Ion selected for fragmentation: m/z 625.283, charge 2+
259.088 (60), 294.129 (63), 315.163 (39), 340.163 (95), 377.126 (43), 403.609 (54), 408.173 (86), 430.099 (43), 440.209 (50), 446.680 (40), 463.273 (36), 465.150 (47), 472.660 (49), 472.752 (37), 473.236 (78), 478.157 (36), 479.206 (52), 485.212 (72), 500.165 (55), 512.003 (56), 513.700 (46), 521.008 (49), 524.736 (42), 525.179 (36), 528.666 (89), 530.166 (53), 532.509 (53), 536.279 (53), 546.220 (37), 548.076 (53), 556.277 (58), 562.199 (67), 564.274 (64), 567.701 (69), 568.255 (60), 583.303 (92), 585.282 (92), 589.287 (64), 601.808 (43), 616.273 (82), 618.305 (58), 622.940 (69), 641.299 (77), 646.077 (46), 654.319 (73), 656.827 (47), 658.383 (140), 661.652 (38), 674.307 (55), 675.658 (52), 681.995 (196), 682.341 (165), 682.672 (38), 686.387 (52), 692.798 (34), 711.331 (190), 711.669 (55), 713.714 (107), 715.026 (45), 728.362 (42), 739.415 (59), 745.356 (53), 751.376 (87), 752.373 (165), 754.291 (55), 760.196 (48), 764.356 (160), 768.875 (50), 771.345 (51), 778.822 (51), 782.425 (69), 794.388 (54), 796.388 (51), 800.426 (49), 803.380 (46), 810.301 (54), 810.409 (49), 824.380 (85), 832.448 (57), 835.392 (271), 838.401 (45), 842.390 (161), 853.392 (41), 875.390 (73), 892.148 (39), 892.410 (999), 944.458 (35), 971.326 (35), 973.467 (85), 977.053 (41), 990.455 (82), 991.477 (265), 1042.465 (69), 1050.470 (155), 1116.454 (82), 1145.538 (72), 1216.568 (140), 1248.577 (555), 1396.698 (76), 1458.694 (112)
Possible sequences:
* EEVGAERAPEY (high, 99%)
Formula: C53H80N14O21
Calculated mass: 1248.5622 Da
Bonds covered: 6 of 10
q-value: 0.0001
Neutral mass: 1248.551 Da
Residues whose order the peaks leave open: E6-R7, P9-Y11
Matched peaks:
  259.088 b2+
  408.173 y3+
  479.206 y4+
  616.273 prec-H2O++
  618.305 y5-NH3+
  764.356 y6+
  771.345 b7+
  824.380 b8-H2O+
  835.392 y7+
  842.390 b8+
  875.390 y8-NH3+
  892.410 y8+
  973.467 y9-H2O+
  991.477 y9+
  1050.470 b10-H2O+

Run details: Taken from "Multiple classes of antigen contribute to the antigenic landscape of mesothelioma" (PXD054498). Sample species: Homo sapiens. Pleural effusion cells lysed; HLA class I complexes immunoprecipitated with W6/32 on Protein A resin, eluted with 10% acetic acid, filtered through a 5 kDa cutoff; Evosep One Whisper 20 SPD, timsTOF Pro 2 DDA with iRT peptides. Which protease was used? None; the peptides were measured undigested. The peptides were measured on Bruker Daltonics timsTOF series.